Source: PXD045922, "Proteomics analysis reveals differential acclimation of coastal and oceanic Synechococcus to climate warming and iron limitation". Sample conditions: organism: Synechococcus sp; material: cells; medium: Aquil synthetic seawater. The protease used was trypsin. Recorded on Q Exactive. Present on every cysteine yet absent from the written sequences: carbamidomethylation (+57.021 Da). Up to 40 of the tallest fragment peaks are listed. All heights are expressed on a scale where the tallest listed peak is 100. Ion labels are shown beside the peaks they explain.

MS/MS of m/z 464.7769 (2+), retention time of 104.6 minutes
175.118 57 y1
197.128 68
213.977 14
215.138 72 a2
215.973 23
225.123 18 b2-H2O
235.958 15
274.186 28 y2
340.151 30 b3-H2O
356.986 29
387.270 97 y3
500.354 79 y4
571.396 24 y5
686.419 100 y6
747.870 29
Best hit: ELDALIVR
P(correct): 0.99
Mods: none
Molecular formula: C41H73N11O13
Theoretical neutral mass: 927.5389 Da
Error: +0.3 ppm
Bond coverage: 6 of 7
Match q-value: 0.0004
Measured neutral mass: 927.539 Da